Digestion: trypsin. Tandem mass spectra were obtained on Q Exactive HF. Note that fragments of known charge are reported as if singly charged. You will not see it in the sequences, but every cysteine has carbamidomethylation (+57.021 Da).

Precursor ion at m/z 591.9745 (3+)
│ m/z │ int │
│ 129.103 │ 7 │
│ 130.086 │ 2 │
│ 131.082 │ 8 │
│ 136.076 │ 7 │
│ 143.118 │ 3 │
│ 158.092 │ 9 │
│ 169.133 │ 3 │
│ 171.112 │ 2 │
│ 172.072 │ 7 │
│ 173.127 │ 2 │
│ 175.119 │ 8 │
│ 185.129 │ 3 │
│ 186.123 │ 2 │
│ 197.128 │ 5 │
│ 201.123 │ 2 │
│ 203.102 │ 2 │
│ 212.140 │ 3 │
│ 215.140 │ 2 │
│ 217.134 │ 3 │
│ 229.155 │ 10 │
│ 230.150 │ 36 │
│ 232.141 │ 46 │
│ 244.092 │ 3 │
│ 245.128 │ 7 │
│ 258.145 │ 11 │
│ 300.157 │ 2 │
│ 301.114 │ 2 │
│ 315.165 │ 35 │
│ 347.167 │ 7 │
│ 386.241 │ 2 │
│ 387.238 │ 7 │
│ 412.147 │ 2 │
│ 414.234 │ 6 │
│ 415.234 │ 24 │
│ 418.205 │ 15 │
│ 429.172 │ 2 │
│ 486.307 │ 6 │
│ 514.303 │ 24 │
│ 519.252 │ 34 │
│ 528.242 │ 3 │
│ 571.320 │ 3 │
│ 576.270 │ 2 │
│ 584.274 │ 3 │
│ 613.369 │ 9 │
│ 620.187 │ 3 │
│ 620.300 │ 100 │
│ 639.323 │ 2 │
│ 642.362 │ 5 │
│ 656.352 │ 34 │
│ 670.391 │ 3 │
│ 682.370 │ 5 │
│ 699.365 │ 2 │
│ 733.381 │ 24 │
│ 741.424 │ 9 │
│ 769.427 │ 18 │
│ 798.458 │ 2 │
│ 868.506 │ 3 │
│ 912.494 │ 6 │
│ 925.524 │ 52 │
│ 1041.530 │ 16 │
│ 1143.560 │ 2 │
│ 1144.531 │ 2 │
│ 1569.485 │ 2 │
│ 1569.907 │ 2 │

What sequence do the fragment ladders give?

A precursor at m/z 591.9745 with charge 3+ means a neutral mass of 1772.902 Da.

y series, C-terminal residue first, counted from water plus a proton (19.018):
y1 175.119: +156.101 = R
y2 232.141: +57.022 = G
y3 347.167: +115.026 = D
y4 418.205: +71.038 = A
y5 519.252: +101.047 = T
y6 620.300: +101.048 = T
y7 733.381: +113.081 = L/I
Final y -> MH+: 1040.53 = an unread stretch

Stepping through the b ions from the N-terminus, beginning from a proton (1.007):
b2 197.128: +196.121 = a gap that may be P + V (this step gives no order)
b4 415.234: +218.106 = a gap that may be A + F (this step gives no order)
b5 514.303: +99.069 = V
b6 613.369: +99.066 = V
b7 670.391: +57.022 = G
b8 741.424: +71.033 = A
b9 798.458: +57.034 = G
b10 912.494: +114.036 = N
b11 1041.530: +129.036 = E

Reading, N- to C-terminus: <196.121><218.106>VVGAGNELTTADGR (unresolved stretches are given as masses). Read L as L or I.

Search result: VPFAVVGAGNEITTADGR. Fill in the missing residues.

196.121 Da is VP, whose residues add up to 196.121.
218.106 Da is FA, whose residues add up to 218.106.
Peptide mass: 1772.906 Da (calculated).

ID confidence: 99%
Fragment assignments: 620.300: y6 | 232.141: y2 | 519.252: y5 | 415.234: b4 | 733.381: y7 | 514.303: b5 | 1041.530: b11 | 418.205: y4 | 613.369: b6 | 741.424: b8 | 158.092: y1-NH3 | 175.119: y1 | 172.072: internal GN | 245.128: internal PF | 347.167: y3 | 387.238: a4 | 912.494: b10 | 486.307: a5 | 197.128: b2 | 670.391: b7 | 169.133: a2 | 571.320: internal PFAVVG | 143.118: internal AV-CO | 244.092: internal NE | 217.134: internal PF-CO | 301.114: internal GNE | 203.102: internal TT | 798.458: b9 | 171.112: internal AV | 1144.531: y12-NH3 | 215.140: internal IT